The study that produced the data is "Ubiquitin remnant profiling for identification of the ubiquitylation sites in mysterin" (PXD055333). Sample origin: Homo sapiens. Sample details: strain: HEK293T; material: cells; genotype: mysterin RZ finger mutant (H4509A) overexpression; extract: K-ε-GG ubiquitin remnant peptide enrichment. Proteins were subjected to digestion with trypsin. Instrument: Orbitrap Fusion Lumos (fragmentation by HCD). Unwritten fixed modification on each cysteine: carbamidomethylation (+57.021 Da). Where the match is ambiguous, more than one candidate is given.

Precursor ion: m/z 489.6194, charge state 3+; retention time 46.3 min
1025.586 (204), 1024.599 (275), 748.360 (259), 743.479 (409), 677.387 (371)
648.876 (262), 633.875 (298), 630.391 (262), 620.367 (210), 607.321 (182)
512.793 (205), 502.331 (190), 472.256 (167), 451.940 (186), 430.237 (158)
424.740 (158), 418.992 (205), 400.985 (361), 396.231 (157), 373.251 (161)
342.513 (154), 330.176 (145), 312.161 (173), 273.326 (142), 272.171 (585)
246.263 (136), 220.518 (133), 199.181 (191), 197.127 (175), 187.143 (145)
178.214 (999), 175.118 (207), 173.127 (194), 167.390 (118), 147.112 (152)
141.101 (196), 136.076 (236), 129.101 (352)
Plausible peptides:
1. LSK(+114.04)SGHIQTLLR (99%)
Modifications: a diglycine remnant of ubiquitin on K3 | Formula: C63H111N21O19 | Monoisotopic mass: 1465.8365 Da | Precursor error: -0.1 ppm | Backbone bonds with an ion: 7 of 11 | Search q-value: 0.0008 | From protein: Transmembrane emp24 domain-containing protein 5 (TMED5, Q9Y3A6) | Species: Homo sapiens | Observed mass: 1465.836 Da | Residues the ladder does not order: S4-H6, T9-L11
What each peak is:
743.479 → y6
677.387 → y11^2
633.875 → y10^2
1024.599 → y9
630.391 → y5
175.118 → y1
512.793 → y9^2
173.127 → a2
502.331 → y4